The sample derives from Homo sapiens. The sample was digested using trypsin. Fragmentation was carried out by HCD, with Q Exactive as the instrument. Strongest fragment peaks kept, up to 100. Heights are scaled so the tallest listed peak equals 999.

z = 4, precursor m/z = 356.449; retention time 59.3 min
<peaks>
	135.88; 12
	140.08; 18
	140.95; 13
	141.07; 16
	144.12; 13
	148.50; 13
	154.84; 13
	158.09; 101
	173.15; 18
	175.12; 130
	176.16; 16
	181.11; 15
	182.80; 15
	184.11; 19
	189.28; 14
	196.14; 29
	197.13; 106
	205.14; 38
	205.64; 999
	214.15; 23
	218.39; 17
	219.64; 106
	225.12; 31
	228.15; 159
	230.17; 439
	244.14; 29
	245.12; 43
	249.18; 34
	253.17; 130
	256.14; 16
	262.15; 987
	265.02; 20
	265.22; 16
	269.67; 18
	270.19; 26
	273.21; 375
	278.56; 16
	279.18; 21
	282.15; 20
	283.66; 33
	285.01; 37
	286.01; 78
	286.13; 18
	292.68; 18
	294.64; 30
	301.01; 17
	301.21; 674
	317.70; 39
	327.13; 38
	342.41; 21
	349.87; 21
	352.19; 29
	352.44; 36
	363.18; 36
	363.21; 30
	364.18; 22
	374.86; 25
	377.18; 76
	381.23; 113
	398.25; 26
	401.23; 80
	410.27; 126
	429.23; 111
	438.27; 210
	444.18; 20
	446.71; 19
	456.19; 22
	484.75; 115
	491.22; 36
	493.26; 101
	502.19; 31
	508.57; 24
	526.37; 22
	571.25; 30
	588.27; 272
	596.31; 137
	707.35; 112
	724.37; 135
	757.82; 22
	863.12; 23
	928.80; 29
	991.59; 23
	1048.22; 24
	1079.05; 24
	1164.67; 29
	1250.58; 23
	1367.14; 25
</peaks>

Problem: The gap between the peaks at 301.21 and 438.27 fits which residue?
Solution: Peak-to-peak difference 137.06; matches histidine (H), residue mass 137.06.

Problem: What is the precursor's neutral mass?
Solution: With 1.00728 as the proton mass, (m/z − 1.00728) × 4 = 1421.767 Da.

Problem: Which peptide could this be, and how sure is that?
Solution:
1. (tmt)-AHQLRPNDSR, 0.99

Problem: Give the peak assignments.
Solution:
mz,ion
158.09,y1-NH3
175.12,y1
219.64,b2++
230.17,whole tag
244.14,y2-H2O
245.12,y2-NH3
262.15,y2
270.19,int. LR
273.21,a1
279.18,b5+++
283.66,b3++
286.13,y5-NH3++
294.64,y5++
301.21,b1
327.13,int. PND
352.19,parent-NH3++++
352.44,parent-NH3++++ M+1
364.18,y6-NH3++
374.86,y9+++
377.18,y3
398.25,int. QLR
410.27,a2
429.23,y7++
438.27,b2
484.75,y8-NH3++
491.22,y4
493.26,y8++
571.25,y5-NH3
588.27,y5

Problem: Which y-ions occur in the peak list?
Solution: y1, y2, y3, y4, y5, y7, y8 and y9.

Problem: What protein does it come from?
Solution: Cell division cycle protein 23 homolog (CDC23, Q9UJX2), residues 425 to 434.